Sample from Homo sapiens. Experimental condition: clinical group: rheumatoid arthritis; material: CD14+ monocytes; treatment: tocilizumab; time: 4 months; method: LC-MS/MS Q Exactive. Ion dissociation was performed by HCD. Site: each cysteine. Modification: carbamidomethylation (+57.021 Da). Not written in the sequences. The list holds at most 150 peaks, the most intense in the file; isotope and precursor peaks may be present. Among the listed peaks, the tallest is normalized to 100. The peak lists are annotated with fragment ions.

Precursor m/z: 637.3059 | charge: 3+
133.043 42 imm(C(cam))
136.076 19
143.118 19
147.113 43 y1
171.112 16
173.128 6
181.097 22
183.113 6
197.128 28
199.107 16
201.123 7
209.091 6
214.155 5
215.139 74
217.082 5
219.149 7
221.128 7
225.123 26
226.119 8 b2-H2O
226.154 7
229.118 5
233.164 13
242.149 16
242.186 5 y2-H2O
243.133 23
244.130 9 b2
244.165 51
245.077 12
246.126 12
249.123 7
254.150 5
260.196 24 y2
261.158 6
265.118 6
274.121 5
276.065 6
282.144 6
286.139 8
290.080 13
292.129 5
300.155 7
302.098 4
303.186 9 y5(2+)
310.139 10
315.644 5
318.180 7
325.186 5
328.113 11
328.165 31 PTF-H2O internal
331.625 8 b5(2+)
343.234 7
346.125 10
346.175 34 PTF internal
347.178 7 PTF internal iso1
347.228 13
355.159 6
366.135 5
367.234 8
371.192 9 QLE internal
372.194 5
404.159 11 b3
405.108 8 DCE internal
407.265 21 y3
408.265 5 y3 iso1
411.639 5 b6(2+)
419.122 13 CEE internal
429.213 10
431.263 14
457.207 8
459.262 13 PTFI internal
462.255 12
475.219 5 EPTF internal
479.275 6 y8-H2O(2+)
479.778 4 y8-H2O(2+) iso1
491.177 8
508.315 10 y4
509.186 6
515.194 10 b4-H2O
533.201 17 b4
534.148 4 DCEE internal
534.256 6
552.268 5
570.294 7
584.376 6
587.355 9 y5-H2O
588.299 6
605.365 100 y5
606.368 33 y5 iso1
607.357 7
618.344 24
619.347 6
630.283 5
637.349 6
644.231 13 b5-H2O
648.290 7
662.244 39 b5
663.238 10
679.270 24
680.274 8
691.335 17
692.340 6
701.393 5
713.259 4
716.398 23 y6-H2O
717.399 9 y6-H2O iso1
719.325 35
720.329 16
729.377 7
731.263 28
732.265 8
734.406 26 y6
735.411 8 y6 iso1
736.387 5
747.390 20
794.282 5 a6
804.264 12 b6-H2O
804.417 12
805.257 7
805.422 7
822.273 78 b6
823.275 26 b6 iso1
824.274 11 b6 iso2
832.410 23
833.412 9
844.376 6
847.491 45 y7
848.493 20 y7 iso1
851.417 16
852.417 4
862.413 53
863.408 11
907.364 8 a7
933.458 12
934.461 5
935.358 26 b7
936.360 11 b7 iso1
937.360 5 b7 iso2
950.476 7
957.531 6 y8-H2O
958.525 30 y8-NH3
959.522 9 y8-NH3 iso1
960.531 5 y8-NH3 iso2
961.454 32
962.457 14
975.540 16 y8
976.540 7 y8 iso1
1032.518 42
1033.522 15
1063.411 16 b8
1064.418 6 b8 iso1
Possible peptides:
- KDCEECIQLEPTFIK [confident]
PTMs: only the fixed ones | Formula: C82H132N20O28S2 | Calculated mass: 1908.8961 Da | Error: -0.1 ppm | Explained intensity: 45% | Bonds covered: 13 of 14 | Measured neutral mass: 1908.896 Da | Order not shown by the fragments: K1-D2